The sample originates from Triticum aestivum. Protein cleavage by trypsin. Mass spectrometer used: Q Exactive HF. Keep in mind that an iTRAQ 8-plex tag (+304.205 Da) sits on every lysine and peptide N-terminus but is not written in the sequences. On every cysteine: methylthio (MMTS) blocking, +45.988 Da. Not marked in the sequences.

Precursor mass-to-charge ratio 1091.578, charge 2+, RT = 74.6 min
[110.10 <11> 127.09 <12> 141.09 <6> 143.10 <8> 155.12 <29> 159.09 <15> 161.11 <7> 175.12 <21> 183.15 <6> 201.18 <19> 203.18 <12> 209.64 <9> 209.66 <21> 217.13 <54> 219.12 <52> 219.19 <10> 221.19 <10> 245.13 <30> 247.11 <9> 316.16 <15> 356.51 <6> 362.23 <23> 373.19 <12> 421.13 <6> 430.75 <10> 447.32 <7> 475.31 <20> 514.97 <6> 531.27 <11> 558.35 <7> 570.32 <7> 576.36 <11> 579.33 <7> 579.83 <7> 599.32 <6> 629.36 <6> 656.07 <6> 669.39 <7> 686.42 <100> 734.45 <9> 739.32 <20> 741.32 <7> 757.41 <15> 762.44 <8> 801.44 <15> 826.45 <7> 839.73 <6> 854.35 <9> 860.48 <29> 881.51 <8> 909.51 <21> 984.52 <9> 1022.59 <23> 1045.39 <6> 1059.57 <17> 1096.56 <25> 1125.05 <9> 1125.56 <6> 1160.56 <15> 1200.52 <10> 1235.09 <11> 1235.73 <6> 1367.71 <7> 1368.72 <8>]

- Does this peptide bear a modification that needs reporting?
  Yes. The peptide carries the following: oxidation on M8.

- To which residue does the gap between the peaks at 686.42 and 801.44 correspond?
  Difference 115.02, in line with aspartate (D) (residue mass 115.03).

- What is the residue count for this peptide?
  Peptide length = 16 residues.

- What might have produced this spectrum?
  GLTWFIPM[+15.9949]DDPTLISR (firm, 99%)

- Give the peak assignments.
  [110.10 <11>[none] 127.09 <12>[none] 141.09 <6>[none] 143.10 <8>[none] 155.12 <29>[none] 159.09 <15>[immonium W] 161.11 <7>[none] 175.12 <21>[y1] 183.15 <6>[none] 201.18 <19>[none] 203.18 <12>[none] 209.64 <9>[none] 209.66 <21>[none] 217.13 <54>[none] 219.12 <52>[none] 219.19 <10>[none] 221.19 <10>[none] 245.13 <30>[none] 247.11 <9>[none] 316.16 <15>[none] 356.51 <6>[none] 362.23 <23>[b1] 373.19 <12>[none] 421.13 <6>[none] 430.75 <10>[none] 447.32 <7>[a2] 475.31 <20>[b2] 514.97 <6>[none] 531.27 <11>[none] 558.35 <7>[b3-H2O] 570.32 <7>[none] 576.36 <11>[b3] 579.33 <7>[none] 579.83 <7>[none] 599.32 <6>[none] 629.36 <6>[none] 656.07 <6>[none] 669.39 <7>[y6-NH3] 686.42 <100>[y6] 734.45 <9>[a4] 739.32 <20>[none] 741.32 <7>[none] 757.41 <15>[none] 762.44 <8>[b4] 801.44 <15>[y7] 826.45 <7>[none] 839.73 <6>[none] 854.35 <9>[none] 860.48 <29>[none] 881.51 <8>[a5] 909.51 <21>[b5] 984.52 <9>[none] 1022.59 <23>[b6] 1045.39 <6>[none] 1059.57 <17>[p-CH4SO^2] 1096.56 <25>[y10-CH4SO] 1125.05 <9>[none] 1125.56 <6>[none] 1160.56 <15>[y10] 1200.52 <10>[none] 1235.09 <11>[none] 1235.73 <6>[none] 1367.71 <7>[none] 1368.72 <8>[none]]

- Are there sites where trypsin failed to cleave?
  It has none.

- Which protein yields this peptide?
  ATP-dependent zinc metalloprotease (LOC123164751, A0A3B6TR29), residues 503 to 518 (shared; other genes: 3).

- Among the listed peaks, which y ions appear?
  y1, y6, y7 and y10.

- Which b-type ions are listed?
  b1, b2, b3, b4, b5 and b6.